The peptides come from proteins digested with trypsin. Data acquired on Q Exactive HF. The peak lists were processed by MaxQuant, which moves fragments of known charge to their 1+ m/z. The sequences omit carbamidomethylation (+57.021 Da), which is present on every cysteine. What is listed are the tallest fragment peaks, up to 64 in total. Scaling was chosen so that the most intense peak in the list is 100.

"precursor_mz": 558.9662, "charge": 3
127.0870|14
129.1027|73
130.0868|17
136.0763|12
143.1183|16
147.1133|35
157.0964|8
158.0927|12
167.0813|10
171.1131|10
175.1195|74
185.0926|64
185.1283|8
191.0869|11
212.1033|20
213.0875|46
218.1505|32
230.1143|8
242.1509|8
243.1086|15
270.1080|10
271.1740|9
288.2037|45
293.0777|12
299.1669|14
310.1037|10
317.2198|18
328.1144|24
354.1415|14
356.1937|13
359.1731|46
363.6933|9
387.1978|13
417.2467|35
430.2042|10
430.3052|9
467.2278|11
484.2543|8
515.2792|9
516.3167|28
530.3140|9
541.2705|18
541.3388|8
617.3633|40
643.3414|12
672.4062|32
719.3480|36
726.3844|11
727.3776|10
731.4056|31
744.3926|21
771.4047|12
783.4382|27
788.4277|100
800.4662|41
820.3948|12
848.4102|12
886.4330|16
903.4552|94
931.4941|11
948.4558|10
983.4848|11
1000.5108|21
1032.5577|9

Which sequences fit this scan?
IKDSAQTMQNQLVAK - very strong

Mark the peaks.
129.10 y(1)-18, 130.09 y(1)-17, 147.11 y(1), 218.15 y(2), 271.17 y(5)-17(2+), 317.22 y(3), 356.19 internal-NQL, 363.69 b(7)-18(2+), 430.31 y(4), 484.25 internal-QNQL, 515.28 b(5), 541.34 y(5)-17, 643.34 b(6), 672.41 y(6), 726.38 b(7)-18, 744.39 b(7), 783.44 y(7)-17, 800.47 y(7), 931.49 y(8), 1032.56 y(9)

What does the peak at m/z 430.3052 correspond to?
The peak at m/z 430.3052 is y(4): the last 4 residues (LVAK), charge 1+.

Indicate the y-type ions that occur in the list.
y1, y2, y3, y4, y6, y7, y8 and y9.